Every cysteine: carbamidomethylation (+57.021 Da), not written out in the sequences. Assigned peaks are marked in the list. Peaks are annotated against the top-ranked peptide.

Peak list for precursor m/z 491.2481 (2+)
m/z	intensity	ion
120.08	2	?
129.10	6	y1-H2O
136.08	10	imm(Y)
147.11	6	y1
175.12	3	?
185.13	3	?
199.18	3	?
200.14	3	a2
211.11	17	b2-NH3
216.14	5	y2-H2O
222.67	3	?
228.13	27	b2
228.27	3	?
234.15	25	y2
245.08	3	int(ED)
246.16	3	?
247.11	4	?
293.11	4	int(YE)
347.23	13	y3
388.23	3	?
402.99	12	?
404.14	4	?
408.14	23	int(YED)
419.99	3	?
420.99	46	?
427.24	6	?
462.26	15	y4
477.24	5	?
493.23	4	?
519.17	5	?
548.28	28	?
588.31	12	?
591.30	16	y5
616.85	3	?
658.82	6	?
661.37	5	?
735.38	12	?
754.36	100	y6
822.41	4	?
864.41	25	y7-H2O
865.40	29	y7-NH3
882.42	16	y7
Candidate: VQYEDISK
Posterior probability: 99%
Lower-ranked matches: nothing close
Mods: none | Calculated mass: 980.4815 Da | Precursor error: +0.2 ppm | Precursor neutral mass: 980.482 Da | Stretches of unproven order: none

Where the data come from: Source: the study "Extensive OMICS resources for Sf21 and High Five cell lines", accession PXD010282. Species listed for the study: Spodoptera frugiperda and Trichoplusia ni. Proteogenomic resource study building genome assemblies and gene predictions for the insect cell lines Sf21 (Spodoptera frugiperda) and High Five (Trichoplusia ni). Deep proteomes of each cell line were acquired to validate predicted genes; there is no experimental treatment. Recorded for this sample: strain: High Five; material: cells; extract: tryptic peptides, high pH reversed-phase prefractionated; method: MaxQuant Andromeda peak list, HCD FTMS. For digestion, trypsin was used. Charge deconvolution was applied to those fragments whose charge was readable.